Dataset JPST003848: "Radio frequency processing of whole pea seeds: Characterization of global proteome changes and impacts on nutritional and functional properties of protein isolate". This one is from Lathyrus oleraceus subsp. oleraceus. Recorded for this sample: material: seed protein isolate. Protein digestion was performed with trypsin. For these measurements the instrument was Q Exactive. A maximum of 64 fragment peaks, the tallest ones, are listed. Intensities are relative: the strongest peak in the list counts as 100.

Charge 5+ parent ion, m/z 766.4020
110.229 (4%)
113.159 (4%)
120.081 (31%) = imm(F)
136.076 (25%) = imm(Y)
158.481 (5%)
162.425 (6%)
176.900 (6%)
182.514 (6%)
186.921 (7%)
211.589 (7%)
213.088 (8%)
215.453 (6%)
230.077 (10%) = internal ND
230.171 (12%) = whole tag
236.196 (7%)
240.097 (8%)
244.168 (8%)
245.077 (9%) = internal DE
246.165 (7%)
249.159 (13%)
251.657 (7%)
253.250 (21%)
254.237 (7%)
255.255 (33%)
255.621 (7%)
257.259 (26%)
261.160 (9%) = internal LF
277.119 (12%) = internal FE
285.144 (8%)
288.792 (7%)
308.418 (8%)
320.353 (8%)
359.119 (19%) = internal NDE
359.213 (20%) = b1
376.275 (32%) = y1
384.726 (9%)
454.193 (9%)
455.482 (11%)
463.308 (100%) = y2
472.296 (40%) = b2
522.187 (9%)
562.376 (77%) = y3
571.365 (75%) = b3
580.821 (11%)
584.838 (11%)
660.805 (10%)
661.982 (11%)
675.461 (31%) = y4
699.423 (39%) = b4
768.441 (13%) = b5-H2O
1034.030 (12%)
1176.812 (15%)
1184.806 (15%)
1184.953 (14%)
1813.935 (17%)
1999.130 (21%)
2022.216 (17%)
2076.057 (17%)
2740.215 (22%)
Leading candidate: [+229.1629]-EIVQSTTNDEETLFEALYLNDELQQLVSK[+229.1629], 90%
Modifications: a TMT 6/10/11-plex tag on the N-terminus and a TMT 6/10/11-plex tag on K29
Theoretical neutral mass: 3826.9770 Da
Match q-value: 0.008
Protein match: TOM1-like protein 2 (KIW84_032041, A0A9D5B1P8)
Location: 278-306